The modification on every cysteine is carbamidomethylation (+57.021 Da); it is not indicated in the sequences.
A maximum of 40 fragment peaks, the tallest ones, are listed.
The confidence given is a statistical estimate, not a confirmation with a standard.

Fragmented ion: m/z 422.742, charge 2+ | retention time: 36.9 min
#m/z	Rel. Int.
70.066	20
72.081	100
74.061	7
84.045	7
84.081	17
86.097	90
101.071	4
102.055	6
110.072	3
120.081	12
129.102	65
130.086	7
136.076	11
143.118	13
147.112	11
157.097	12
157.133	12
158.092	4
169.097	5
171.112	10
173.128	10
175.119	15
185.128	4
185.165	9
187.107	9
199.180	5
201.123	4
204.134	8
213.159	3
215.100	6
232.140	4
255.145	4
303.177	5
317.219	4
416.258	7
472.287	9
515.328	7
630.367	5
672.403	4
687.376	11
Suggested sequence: VDVDVIGK, probability 95%
Explained intensity: 64%
Bond coverage: 4 of 7
Protein: Acetohydroxy-acid reductoisomerase (PANT1444_LOCUS11805, A0A7S0ERF5)
Protein positions: 441-448
Neutral mass: 843.469 Da
Residues whose order the peaks leave open: V1-D2, V3-V5
Fragment matches:
y1+	147.112
y2+	204.134
y3+	317.219
b2+	215.100
y1-H2O+	129.102
y1-NH3+	130.086
a2+	187.107
int(IG-CO)	143.118
int(IG)	171.112
int(VI-CO)	185.165
int(VI)	213.159
V immonium	72.081
K-NH3 immonium	84.081
L/I immonium	86.097

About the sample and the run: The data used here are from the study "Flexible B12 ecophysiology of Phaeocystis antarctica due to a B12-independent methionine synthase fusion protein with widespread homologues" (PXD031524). Species: Phaeocystis antarctica. Proteolysis: trypsin. Data acquired on Q Exactive.